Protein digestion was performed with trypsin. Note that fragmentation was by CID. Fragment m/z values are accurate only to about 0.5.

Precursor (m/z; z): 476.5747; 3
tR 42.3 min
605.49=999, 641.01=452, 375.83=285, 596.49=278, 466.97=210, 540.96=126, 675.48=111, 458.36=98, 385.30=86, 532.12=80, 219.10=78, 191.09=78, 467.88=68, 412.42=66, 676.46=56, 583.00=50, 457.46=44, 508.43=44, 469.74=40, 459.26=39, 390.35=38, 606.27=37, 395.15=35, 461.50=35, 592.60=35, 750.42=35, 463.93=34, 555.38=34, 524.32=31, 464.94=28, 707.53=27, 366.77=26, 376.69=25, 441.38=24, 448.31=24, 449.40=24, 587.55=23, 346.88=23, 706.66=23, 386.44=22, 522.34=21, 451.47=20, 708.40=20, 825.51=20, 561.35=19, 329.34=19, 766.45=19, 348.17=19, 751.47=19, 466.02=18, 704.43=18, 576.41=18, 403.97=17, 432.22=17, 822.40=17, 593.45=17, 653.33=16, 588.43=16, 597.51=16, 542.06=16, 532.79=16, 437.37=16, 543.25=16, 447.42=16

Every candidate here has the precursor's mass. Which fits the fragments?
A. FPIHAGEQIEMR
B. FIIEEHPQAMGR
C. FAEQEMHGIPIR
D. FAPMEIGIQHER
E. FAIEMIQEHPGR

Candidate C.

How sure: secure
Explained peaks: a2 191.09; b2 219.10; y6++ 346.88; y3 385.30; y3 iso1 386.44; y7++ 412.42; b4-H2O 458.36; b9++ 522.34; y9-H2O++ or y9-NH3++ 532.12; y9++ 540.96; y5 555.38; y10-H2O++ 596.49; y10++ 605.49; y11++ 641.01; y6-NH3 675.48; y6-NH3 iso1 676.46